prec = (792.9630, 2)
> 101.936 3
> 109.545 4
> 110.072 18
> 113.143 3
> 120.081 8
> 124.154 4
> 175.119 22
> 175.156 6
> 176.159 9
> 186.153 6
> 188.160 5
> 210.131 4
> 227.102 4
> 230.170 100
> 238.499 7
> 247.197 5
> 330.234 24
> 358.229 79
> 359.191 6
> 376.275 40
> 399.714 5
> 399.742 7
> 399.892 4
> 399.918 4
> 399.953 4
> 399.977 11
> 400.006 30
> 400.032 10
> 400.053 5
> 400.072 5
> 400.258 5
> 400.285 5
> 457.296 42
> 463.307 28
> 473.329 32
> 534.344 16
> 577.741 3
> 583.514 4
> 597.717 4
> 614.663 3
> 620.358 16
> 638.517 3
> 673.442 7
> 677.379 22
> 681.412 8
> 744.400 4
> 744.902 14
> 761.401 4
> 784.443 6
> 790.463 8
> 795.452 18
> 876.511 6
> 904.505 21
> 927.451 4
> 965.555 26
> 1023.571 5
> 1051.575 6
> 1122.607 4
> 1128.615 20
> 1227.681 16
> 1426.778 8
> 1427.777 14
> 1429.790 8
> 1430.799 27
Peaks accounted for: cleaved tag at 230.170, b1 at 358.229, b2 at 457.296, y1 at 376.275, y2 at 463.307, y7 at 965.555, a1 at 330.234, b4 at 677.379, b6 at 904.505, y8 at 1128.615, y5 at 795.452, y9 at 1227.681, b3 at 620.358, y3 at 534.344, imm F at 120.081, b5 at 790.463, y4 at 681.412, b7 at 1051.575, p-17(2+) at 784.443, a6 at 876.511, b8 at 1122.607
Sequence: [TMT6plex]-QVYGLNFASK[TMT6plex]
Confidence: very high, 99%
Calculated monoisotopic mass: 1583.9077 Da | Precursor error: +2.3 ppm | Matched intensity: 60%

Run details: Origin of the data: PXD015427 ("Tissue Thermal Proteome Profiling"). The sample was sourced from Rattus norvegicus. Enzymatic digestion was performed using trypsin. Data were collected with HCD fragmentation on Q Exactive.